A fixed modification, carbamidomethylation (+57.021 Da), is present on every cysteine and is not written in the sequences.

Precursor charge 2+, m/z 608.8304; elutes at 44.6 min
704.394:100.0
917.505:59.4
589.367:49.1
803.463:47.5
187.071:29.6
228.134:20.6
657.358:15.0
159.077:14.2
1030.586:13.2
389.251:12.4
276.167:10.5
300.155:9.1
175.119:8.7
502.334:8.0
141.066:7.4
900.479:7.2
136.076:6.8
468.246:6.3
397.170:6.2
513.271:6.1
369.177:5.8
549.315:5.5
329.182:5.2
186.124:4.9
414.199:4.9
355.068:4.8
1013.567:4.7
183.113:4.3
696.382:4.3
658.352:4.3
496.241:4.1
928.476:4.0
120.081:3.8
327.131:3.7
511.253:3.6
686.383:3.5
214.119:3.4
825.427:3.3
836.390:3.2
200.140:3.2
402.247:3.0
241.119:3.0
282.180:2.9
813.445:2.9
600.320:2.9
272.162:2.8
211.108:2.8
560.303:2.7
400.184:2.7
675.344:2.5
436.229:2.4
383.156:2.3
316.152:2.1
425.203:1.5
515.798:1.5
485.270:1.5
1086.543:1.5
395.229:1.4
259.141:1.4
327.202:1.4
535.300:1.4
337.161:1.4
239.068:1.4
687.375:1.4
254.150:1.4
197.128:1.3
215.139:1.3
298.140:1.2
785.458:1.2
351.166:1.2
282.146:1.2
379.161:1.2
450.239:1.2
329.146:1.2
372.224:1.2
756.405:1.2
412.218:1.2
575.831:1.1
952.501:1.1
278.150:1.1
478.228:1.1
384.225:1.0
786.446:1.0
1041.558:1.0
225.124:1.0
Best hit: GELNVDSLITR [secure, 99%]
PTMs: none | Calculated monoisotopic mass: 1215.6459 Da | Precursor mass error: +0.3 ppm | Backbone bonds with an ion: 9 of 10 | Taxon: Homo sapiens | Measured neutral mass: 1215.646 Da
Identified fragments: 175.119 (y1), 276.167 (y2), 389.251 (y3), 502.334 (y4), 589.367 (y5), 704.394 (y6), 803.463 (y7), 917.505 (y8), 1030.586 (y9), 515.798 (y9++), 187.071 (b2), 300.155 (b3), 414.199 (b4), 513.271 (b5), 259.141 (y2-NH3), 372.224 (y3-NH3), 686.383 (y6-H2O), 785.458 (y7-H2O), 900.479 (y8-NH3), 1013.567 (y9-NH3), 282.146 (b3-H2O), 397.170 (b4-NH3), 496.241 (b5-NH3), 159.077 (a2), 272.162 (a3), 485.270 (a5), 600.320 (precursor-NH3++), 186.124 (internal NV-CO), 197.128 (internal IT-H2O), 200.140 (internal LN-CO), 214.119 (internal NV), 215.139 (internal IT), 228.134 (internal LN), 298.140 (internal DSL-H2O), 316.152 (internal DSL), 327.202 (internal LNV), 329.146 (internal NVD)

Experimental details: Source species: Homo sapiens. Dissociation method: HCD.